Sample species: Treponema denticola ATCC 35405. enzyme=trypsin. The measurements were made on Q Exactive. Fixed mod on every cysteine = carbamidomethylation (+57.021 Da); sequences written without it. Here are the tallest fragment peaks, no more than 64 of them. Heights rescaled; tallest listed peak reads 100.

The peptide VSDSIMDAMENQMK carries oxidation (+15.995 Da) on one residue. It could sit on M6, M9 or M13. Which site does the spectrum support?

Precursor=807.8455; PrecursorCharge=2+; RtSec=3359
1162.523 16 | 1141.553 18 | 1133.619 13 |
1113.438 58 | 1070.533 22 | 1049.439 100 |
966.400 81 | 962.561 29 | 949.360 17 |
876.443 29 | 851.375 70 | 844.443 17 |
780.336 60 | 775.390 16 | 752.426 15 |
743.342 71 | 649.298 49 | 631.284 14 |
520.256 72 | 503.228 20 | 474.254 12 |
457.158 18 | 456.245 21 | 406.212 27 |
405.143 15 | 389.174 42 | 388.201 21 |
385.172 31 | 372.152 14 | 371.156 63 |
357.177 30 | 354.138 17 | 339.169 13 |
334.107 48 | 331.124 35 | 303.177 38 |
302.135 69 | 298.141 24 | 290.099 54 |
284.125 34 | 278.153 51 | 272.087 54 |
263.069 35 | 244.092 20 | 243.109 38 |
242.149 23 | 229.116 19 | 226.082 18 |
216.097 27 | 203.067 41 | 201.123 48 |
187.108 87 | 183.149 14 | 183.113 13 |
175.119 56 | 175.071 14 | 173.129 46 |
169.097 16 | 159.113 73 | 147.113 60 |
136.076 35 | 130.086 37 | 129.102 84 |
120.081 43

M6 is the site: VSDSIM[Oxidation]DAMENQMK. The site that agrees with y6 at 780.336 and y7 at 851.375 is M6 and not M9. Evidence: y4 at 520.256, y7 at 851.375 and b9 at 966.400. Fits M6. Does not fit M13.

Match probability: 0.99
Fragment annotation: 129.102 [y1-H2O], 130.086 [y1-NH3], 147.113 [y1], 159.113 [a2], 169.097 [b2-H2O], 173.129 [SI-CO internal], 175.071 [SD-CO internal], 183.113 [SI-H2O internal], 187.108 [b2], 201.123 [SI internal], 203.067 [SD internal], 216.097 [EN-CO internal], 226.082 [EN-H2O internal], 243.109 [NQ internal], 244.092 [EN internal], 263.069 [M[Oxidation]D internal], 272.087 [SDS-H2O internal], 278.153 [y2], 284.125 [b3-H2O], 290.099 [SDS internal], 302.135 [b3], 334.107 [M[Oxidation]DA internal], 354.138 [ENQ-H2O internal], 371.156 [b4-H2O], 372.152 [ENQ internal], 388.201 [y3-H2O], 406.212 [y3], 503.228 [y4-NH3], 520.256 [y4], 780.336 [y6], 851.375 [y7], 966.400 [b9], 1049.439 [y9-CH4SO], 1113.438 [y9], 1162.523 [y10-CH4SO]